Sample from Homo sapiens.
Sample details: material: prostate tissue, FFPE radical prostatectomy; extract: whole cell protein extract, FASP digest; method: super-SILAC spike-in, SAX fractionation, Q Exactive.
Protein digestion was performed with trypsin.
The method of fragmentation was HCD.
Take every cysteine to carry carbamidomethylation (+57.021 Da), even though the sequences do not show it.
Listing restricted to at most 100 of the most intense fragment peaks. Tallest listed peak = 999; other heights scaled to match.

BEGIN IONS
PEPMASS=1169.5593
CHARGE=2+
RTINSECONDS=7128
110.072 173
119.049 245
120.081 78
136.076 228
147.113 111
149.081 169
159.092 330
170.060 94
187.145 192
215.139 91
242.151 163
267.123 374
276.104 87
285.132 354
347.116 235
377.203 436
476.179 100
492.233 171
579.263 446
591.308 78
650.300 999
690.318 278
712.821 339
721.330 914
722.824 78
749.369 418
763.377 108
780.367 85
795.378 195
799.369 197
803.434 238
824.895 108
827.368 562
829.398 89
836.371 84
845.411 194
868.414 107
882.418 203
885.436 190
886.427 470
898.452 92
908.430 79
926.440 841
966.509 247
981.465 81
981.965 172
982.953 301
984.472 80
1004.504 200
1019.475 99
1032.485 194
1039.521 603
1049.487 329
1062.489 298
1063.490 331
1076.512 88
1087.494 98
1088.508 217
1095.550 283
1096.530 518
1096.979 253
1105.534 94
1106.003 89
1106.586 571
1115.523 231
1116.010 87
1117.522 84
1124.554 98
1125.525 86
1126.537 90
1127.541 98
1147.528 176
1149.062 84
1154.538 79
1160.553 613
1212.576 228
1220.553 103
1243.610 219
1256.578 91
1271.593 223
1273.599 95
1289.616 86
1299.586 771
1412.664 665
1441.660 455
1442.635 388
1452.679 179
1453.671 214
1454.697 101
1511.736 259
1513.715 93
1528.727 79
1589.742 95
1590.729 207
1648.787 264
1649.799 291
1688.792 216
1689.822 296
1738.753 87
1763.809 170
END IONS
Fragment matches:
147.11 y1+ +K
377.20 y3+ +TE
492.23 y4+ +D
579.26 y5+ +S
650.30 y6+ +A
749.37 y7+ +V
886.43 y8+ +H
1049.49 y9+ +Y
1299.59 y11+ +SY
1412.66 y12+ +I
1511.74 y13+ +V
1648.79 y14+ +H
824.90 y14++
1763.81 y15+ +D
882.42 y15++
1062.49 y18++ +SCL
215.14 b2+ +TL
690.32 b6+
827.37 b7+ +H
926.44 b8+ +V
1039.52 b9+ +I
1126.54 b10+ +S
1289.62 b11+ +Y
1452.68 b12+ +Y
1589.74 b13+ +H
795.38 b13++
1688.79 b14+ +V
981.47 b17++ +ASD
868.41 y8-H2O+
908.43 b8-H2O+
1271.59 b11-H2O+
1087.49 b19-H2O++
187.15 a2+
1160.55 parent-H2O++
476.18 internal-SCLD
110.07 imm. H
136.08 imm. Y
981.97 b17++ M+1
1127.54 b10+ M+1
1453.67 b12+ M+1
1649.80 y14+ M+1
Match: TLSCLDHVISYYHVASDTEK [0.99]
Chemical formula: C102H156N26O35S
Calculated mass: 2337.0947 Da
Backbone bonds with an ion: 15 of 19
Measured neutral mass: 2337.104 Da
Order not shown by the fragments: T1-L2, S3-L5, T18-E19